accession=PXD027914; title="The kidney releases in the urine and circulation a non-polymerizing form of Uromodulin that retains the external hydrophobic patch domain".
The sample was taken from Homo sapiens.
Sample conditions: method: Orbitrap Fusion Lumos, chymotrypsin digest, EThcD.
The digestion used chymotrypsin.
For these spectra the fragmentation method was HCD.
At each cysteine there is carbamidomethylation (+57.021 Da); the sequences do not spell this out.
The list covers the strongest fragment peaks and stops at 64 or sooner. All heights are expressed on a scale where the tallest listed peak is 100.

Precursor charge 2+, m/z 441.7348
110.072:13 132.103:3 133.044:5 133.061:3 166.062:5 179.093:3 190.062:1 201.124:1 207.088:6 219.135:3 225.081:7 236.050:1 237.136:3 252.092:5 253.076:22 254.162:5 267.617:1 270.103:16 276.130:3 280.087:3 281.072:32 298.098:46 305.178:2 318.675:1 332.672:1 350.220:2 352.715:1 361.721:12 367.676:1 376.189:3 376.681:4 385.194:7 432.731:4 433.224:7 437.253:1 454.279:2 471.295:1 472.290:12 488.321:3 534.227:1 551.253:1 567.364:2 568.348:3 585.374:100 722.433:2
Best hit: CHPRLSL 99%
Molecular formula: C37H63N13O10S; Monoisotopic mass: 881.4542 Da; Bonds covered: 6 of 6; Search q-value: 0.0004; Precursor neutral mass: 881.455 Da; Specificity: one end was not made by the enzyme; Order not fixed by the main ion series: none
Explained peaks: 585.374 = y5, 298.098 = b2, 270.103 = a2, 110.072 = Imm-H, 361.721 = y6++, 433.224 = p-NH3++, 254.162 = internal-PR, 133.044 = a1, 432.731 = p-H2O++, 376.189 = b6++, 280.087 = b2-H2O, 276.130 = b4++, 568.348 = y5-NH3, 219.135 = y2, 488.321 = y4, 132.103 = y1, 567.364 = y5-H2O, 722.433 = y6, 454.279 = internal-PRLS, 551.253 = b4, 267.617 = b4-NH3++, 471.295 = y4-NH3, 534.227 = b4-NH3, 332.672 = b5++, 352.715 = y6-H2O++, 201.124 = y2-H2O, 367.676 = b6-NH3++